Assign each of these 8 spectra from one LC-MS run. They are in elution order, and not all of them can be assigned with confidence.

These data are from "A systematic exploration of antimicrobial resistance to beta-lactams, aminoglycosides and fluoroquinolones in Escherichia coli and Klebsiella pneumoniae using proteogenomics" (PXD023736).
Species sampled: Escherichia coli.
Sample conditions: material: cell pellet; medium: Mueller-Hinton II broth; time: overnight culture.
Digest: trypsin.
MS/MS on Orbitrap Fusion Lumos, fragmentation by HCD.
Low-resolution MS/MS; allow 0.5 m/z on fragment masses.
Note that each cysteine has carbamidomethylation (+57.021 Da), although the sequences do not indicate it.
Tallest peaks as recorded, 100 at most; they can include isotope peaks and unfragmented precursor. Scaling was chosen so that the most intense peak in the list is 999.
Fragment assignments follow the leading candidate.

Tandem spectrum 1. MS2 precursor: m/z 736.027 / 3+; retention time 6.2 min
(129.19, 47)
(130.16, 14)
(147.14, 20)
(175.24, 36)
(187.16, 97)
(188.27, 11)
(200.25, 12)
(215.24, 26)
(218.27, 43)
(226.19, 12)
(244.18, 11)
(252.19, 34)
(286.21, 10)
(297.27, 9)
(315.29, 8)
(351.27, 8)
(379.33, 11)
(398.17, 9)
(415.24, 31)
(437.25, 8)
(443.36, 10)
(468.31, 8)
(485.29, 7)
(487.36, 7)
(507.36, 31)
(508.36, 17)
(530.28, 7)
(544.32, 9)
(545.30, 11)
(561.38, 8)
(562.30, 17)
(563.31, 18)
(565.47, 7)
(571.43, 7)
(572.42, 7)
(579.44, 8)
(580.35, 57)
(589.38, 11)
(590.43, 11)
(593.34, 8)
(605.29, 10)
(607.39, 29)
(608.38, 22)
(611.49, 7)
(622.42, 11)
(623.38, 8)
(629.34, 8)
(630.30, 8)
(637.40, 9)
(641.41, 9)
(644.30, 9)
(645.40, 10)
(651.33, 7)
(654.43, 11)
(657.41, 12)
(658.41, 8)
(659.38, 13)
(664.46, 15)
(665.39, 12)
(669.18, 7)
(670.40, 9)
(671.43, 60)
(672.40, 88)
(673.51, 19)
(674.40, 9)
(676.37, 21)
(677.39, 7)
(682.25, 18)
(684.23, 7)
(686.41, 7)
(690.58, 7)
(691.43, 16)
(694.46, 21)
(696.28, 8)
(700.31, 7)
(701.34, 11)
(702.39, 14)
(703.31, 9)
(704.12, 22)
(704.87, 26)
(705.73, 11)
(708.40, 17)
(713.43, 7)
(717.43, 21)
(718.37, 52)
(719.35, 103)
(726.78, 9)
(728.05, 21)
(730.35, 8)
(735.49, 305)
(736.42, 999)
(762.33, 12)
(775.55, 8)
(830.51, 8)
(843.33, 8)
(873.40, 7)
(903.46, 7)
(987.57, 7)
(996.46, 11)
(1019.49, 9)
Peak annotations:
147.14	y1
218.27	y2
563.31	y5
691.43	y6
762.33	y7
1019.49	y9
682.25	y12(2+)
215.24	b2
286.21	b3
657.41	b6
843.33	b8
129.19	y1-H2O
200.25	y2-H2O
315.29	y3-H2O
545.30	y5-H2O
187.16	a2
Match: TIADKQADTNQEQAKTEDAK as its M+1 isotope
Probability correct: 60%
Could also be: TIADKQADTN[Deamidated]QEQAKTEDAK (25%); another sequence or form (15%)
Either deamidation, or the instrument picked a heavier isotope.

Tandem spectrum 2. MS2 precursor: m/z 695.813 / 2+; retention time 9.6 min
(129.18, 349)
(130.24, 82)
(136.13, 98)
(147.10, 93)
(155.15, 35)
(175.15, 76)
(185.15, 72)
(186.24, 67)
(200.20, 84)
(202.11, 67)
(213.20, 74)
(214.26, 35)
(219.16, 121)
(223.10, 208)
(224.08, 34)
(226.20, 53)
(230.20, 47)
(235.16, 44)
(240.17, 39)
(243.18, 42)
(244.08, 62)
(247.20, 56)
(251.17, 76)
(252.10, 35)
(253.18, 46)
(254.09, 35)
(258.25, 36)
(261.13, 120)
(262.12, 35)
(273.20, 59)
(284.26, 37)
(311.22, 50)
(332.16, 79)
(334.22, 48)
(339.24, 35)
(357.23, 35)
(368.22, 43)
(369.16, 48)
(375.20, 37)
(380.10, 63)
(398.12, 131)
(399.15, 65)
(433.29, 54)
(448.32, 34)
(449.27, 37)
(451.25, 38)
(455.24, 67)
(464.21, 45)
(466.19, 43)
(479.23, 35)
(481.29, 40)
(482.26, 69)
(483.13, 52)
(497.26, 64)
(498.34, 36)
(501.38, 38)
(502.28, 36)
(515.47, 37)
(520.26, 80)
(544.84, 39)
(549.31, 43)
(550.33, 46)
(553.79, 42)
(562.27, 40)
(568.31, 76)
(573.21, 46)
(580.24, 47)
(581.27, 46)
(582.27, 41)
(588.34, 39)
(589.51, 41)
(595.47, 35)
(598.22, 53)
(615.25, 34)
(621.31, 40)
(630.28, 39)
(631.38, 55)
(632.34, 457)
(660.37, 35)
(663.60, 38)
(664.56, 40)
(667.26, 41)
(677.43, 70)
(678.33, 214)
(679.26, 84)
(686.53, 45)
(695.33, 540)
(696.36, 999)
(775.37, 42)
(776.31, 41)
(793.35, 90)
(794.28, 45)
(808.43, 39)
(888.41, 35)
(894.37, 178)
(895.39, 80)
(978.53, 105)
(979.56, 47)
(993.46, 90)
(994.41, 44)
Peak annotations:
147.10	y1
261.13	y2
332.16	y3
433.29	y4
520.26	y5
621.31	y6
678.33	y7
793.35	y8
894.37	y9
993.46	y10
251.17	b2
398.12	b3
598.22	b5
129.18	y1-H2O
244.08	y2-NH3
660.37	y7-H2O
775.37	y8-H2O
380.10	b3-H2O
479.23	b4-H2O
580.24	b5-H2O
223.10	a2
136.13	imm. Y
679.26	y7 M+1
794.28	y8 M+1
895.39	y9 M+1
994.41	y10 M+1
Match: SYM[Oxidation]VTN[Deamidated]GTSTANK
Probability correct: 99%
Monoisotopic mass: 1389.6082 Da

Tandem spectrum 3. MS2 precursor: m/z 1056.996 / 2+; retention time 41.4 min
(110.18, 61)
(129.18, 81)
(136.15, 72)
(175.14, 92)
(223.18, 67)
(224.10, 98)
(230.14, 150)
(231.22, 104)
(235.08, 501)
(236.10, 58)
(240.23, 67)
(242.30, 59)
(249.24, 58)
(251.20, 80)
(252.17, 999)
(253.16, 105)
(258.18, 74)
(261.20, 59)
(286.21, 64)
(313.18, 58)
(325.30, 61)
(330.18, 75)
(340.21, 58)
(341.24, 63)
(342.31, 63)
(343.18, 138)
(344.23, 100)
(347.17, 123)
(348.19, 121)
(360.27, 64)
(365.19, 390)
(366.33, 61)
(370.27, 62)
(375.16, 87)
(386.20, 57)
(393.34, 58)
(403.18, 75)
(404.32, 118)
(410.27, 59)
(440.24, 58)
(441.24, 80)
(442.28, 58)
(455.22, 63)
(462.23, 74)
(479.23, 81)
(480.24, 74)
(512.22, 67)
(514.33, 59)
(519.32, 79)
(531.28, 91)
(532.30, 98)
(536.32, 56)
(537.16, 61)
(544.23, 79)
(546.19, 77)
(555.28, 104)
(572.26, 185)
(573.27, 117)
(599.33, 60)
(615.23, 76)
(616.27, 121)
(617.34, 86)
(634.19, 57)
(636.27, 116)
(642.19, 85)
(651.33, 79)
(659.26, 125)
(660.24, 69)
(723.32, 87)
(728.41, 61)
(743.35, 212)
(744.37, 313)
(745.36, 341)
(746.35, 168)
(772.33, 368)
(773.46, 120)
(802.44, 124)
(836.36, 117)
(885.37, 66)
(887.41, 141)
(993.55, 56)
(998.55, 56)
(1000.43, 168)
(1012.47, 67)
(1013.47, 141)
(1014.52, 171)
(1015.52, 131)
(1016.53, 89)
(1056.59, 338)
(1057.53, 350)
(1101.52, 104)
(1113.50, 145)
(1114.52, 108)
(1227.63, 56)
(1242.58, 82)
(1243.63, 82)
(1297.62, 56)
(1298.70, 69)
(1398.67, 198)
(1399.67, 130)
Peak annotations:
175.14	y1
636.27	y5
723.32	y6
836.36	y7
252.17	b2
365.19	b3
479.23	b4
536.32	b5
651.33	b6
375.16	y3-NH3
235.08	b2-NH3
347.17	b3-H2O
462.23	b4-NH3
519.32	b5-NH3
634.19	b6-NH3
224.10	a2
110.18	imm. H
366.33	b3 M+1
Match: NHLNGN[Deamidated]GVEIIDISPM[Oxidation]GCR
Probability correct: 80%
Could also be: NHLN[Deamidated]GNGVEIIDISPM[Oxidation]GCR (15%)
The doubt is over which residue is modified.

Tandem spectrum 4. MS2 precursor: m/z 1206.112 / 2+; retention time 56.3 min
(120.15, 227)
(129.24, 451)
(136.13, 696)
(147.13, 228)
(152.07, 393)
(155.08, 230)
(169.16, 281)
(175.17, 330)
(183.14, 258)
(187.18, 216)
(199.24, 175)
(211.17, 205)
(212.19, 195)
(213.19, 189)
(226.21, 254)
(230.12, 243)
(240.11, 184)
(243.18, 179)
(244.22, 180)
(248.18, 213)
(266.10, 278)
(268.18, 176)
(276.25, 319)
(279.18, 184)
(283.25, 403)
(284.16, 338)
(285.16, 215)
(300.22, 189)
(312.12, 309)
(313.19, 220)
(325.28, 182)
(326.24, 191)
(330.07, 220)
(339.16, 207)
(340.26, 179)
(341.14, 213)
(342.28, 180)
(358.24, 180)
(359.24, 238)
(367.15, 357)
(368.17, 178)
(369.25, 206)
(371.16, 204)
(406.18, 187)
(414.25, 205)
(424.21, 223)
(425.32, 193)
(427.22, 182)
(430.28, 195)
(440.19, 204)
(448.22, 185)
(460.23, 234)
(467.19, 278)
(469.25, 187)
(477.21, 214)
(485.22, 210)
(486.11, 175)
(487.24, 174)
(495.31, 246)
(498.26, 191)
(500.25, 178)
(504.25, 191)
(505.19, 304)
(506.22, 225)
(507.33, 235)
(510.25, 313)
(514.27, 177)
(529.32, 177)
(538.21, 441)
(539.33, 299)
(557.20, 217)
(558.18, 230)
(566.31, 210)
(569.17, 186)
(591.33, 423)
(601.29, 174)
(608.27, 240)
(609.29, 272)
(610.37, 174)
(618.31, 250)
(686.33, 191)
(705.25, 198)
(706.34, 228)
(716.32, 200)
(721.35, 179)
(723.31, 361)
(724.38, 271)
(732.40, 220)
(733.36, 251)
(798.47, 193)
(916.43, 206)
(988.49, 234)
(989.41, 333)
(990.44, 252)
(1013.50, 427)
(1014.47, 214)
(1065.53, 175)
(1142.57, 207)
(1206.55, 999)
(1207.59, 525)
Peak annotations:
147.13	y1
248.18	y2
448.22	y4
505.19	y5
618.31	y6
988.49	y9
266.10	b3
367.15	b4
424.21	b5
495.31	b6
608.27	b7
723.31	b8
430.28	y4-H2O
601.29	y6-NH3
406.18	b5-H2O
477.21	b6-H2O
705.25	b8-H2O
339.16	a4
Match: AGHTGALDPLATGM[Oxidation]LPICLGEATK as its M+1 isotope
Probability correct: 99%
Monoisotopic mass: 2409.2032 Da

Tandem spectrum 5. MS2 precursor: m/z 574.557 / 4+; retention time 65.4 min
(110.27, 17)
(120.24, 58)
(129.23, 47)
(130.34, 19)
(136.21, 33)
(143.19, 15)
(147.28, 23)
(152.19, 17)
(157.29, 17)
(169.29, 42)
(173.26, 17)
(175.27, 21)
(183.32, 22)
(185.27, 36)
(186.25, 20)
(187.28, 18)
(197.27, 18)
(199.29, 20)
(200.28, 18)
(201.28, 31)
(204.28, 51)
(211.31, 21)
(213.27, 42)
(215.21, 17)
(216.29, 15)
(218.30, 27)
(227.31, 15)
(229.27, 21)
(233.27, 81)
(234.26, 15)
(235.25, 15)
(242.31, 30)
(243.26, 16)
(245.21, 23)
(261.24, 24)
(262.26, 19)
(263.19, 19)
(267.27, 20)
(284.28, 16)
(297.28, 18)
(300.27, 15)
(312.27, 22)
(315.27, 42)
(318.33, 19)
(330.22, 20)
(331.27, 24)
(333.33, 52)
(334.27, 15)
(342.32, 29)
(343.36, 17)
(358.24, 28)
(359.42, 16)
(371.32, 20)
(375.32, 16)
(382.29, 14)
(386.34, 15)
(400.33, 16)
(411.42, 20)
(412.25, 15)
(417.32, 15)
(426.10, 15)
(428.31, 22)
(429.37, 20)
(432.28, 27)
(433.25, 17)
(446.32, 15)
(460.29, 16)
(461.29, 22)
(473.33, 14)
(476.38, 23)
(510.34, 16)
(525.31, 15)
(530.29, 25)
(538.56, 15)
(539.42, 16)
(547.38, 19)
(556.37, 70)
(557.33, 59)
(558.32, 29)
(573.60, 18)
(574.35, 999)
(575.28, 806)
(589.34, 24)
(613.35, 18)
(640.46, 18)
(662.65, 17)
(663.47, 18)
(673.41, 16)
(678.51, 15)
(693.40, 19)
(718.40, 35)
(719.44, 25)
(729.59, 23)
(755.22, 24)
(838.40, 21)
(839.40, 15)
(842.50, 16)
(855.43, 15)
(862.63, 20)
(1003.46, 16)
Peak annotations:
147.28	y1
331.27	y3
556.37	y5
693.40	y6
755.22	y13(2+)
862.63	y15(2+)
261.24	b2
358.24	b3
473.33	b4
120.24	a1
233.27	a2
110.27	imm. H
Match: M[Oxidation]IPDVSQALAW[Trp->Kynurenin]LEKHPQALK
Probability correct: 85%
Could also be: another sequence or form (15%)
Monoisotopic mass: 2294.2093 Da

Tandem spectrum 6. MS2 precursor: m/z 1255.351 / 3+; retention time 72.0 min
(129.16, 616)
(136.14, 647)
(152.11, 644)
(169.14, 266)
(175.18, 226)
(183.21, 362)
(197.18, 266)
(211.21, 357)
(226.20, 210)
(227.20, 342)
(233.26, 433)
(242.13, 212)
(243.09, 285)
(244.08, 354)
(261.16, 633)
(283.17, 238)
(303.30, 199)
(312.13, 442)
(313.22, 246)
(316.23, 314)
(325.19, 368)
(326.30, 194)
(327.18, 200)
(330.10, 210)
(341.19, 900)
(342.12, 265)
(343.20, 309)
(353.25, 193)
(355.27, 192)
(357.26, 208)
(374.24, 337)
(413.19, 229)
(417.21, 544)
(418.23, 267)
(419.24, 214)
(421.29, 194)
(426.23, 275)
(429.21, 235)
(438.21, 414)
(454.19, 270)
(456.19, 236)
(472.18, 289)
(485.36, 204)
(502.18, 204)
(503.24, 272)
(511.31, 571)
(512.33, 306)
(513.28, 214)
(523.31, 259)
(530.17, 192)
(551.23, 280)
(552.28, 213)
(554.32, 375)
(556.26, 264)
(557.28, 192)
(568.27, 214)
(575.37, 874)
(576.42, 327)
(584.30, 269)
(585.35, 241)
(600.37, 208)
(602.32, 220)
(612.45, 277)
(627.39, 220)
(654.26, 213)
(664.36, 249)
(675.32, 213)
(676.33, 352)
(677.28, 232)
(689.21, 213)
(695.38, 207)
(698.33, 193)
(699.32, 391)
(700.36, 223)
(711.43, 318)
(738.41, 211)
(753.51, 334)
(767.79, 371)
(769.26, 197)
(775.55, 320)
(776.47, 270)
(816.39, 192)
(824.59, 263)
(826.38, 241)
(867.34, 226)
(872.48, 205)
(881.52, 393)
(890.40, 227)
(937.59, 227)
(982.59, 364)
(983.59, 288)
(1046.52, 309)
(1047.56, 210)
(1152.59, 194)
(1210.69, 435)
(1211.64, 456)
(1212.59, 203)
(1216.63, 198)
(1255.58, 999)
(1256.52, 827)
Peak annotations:
575.37	y5
676.33	y6
775.55	y7
890.40	y8
1046.52	y10
1216.63	y12
242.13	b2
343.20	b3
456.19	b4
584.30	b5
699.32	b6
1210.69	b11
824.59	b15(2+)
129.16	y1-H2O
872.48	y8-H2O
738.41	b7-H2O
556.26	b10(2+) or a5
136.14	imm. Y
576.42	y5 M+1
700.36	b6 M+1
1047.56	y10 M+1
Match: KITLQN[Deamidated]GKLNVPENPIIPYIEGDGIGVDVTPAM[Oxidation]LK
Probability correct: 75%
Could also be: KITLQ[Deamidated]NGKLNVPENPIIPYIEGDGIGVDVTPAM[Oxidation]LK (10%); KITLQNGKLN[Deamidated]VPENPIIPYIEGDGIGVDVTPAM[Oxidation]LK (10%)
The doubt is over which residue is modified.

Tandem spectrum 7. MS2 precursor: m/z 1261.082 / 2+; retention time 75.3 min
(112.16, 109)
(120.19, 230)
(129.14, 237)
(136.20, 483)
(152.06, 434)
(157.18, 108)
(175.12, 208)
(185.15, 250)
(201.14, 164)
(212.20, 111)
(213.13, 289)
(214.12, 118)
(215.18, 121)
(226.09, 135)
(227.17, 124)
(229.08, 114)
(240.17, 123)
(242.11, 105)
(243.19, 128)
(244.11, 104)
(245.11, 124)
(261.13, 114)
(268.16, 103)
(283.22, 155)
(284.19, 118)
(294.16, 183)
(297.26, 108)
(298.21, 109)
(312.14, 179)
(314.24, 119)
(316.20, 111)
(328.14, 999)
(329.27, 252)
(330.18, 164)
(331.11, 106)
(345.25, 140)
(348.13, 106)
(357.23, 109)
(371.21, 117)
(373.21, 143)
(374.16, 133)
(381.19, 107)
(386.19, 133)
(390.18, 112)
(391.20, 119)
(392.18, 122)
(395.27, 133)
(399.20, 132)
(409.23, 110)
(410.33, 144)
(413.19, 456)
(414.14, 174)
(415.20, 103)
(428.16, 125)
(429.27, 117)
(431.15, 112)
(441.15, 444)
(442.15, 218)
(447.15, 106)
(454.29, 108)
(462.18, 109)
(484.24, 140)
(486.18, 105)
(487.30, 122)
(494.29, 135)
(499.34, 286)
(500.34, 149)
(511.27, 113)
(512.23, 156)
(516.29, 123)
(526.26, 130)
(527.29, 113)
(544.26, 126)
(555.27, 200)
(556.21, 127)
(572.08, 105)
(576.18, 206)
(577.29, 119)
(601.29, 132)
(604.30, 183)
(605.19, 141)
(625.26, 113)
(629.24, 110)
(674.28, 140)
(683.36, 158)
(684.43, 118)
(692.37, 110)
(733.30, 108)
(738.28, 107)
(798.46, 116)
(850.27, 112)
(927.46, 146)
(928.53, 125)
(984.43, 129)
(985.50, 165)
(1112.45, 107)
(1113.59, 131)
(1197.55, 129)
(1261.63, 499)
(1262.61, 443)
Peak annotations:
294.16	y2
441.15	y3
555.27	y4
683.36	y5
927.46	y7
984.43	y8
1112.45	y10
185.15	b2
512.23	b5
625.26	b6
494.29	b5-H2O
157.18	a2
484.24	a5
120.19	imm. F
136.20	imm. Y
Match: AIPDDLYEASAM[Oxidation]DGAGPFQNFFK as its M+1 isotope
Probability correct: 80%
Could also be: AIPDDLYEASAM[Oxidation]DGAGPFQN[Deamidated]FFK (5%)
Either deamidation, or the instrument picked a heavier isotope.

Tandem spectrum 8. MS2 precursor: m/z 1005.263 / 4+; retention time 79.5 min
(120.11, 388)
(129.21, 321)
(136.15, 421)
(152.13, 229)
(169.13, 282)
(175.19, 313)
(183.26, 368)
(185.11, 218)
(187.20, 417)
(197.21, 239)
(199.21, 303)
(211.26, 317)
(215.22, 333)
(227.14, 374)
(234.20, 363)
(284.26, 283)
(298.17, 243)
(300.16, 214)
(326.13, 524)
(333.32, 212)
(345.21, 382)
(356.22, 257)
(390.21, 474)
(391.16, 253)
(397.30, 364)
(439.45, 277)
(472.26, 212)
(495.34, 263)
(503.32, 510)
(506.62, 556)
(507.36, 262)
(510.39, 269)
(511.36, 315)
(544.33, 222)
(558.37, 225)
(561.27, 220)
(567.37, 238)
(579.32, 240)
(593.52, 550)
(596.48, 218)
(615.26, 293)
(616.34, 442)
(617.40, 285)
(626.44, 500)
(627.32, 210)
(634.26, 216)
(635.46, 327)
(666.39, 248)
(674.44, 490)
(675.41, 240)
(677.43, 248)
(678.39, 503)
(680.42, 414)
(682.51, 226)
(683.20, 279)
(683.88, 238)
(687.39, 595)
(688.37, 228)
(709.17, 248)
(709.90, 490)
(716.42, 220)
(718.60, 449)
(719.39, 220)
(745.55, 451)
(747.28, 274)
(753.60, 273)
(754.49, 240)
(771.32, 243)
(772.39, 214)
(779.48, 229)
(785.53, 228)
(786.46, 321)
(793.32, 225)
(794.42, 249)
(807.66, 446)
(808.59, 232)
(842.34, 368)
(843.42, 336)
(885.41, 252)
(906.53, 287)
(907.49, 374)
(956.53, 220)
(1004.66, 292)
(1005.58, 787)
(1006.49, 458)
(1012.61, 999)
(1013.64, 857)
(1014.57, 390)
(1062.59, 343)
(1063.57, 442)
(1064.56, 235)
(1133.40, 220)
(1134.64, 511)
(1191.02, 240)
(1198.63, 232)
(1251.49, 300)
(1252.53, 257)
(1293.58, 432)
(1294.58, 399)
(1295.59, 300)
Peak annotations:
234.20	y2
333.32	y3
390.21	y4
503.32	y5
616.34	y6
687.39	y7
786.46	y8
1012.61	y10
1198.63	y12
215.22	b2
472.26	b5
747.28	b7
197.21	b2-H2O
1251.49	b12-H2O
187.20	a2
120.11	imm. F
688.37	y7 M+1
1252.53	b12-H2O M+1
Match: LTAGEM[Oxidation]QGGCFTISSIGGLGTTHFAPIVN[Deamidated]APEVAILGVSK
Probability correct: 75%
Could also be: another sequence or form (25%)